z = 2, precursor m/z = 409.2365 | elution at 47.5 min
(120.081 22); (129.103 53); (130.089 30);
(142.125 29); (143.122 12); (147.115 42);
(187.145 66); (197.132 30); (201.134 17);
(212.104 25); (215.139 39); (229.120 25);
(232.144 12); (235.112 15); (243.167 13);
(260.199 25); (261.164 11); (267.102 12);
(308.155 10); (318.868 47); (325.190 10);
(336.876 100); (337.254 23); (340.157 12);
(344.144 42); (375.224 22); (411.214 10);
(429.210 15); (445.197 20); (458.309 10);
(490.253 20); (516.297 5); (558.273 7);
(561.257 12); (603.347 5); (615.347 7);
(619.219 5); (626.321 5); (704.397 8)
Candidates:
- LTLDDLK	near certain
PTMs: none | Calculated monoisotopic mass: 816.4593 Da | Mass error: -1.0 ppm | Intensity explained: 44% | Bonds covered: 5 of 6 | Order taken from the database: L1-T2
Annotation: 129.103 y1-H2O; 147.115 y1; 187.145 a2; 197.132 b2-H2O; 215.139 b2; 243.167 y2-NH3; 260.199 y2; 344.144 int. LDD; 375.224 y3; 445.197 int. TLDD; 490.253 y4; 558.273 b5; 603.347 y5

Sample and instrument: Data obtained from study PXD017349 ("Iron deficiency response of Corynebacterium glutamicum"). Sample species: Corynebacterium glutamicum ATCC 13032. Protease for the digest: trypsin. The mass spectrometer used for acquisition was TripleTOF 6600.